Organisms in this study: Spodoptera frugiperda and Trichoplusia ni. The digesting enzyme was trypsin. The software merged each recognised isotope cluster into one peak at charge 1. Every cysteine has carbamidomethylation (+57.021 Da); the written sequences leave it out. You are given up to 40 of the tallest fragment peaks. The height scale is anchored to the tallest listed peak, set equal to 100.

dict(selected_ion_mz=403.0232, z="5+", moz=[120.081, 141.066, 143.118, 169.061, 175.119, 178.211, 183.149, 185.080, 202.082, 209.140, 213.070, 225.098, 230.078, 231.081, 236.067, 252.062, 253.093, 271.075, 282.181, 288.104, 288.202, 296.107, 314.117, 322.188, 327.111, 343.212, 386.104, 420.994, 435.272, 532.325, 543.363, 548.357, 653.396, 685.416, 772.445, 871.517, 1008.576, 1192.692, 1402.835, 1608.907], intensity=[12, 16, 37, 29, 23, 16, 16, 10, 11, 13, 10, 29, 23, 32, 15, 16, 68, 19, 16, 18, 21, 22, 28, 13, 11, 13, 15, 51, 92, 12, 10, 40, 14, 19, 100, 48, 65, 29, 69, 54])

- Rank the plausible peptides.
  1. EGGIDHPLALHVSHLFIR: 0.99

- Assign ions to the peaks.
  {"imm F": 120.08, "b2-H2O": 169.06, "y1": 175.12, "internal SH": 225.10, "internal DH": 253.09, "internal PLA": 282.18, "y2": 288.20, "internal ALH": 322.19, "y5++": 343.21, "y3": 435.27, "internal PLALH": 532.33, "y4": 548.36, "y11++": 653.40, "y5": 685.42, "y6": 772.45, "y7": 871.52, "y8": 1008.58, "y10": 1192.69, "y12": 1402.84}

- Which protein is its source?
  Glutamate--cysteine ligase (LOC113492726, A0A7E5VCZ2, Trichoplusia ni), residues 391 to 408.

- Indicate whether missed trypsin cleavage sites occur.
  None were missed.

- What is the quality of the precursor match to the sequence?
  That is an error of -0.2 ppm, since the calculated m/z is 403.0233.

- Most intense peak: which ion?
  Ion y6 is the peak at m/z 772.445: the last 6 residues (SHLFIR), charge 1+.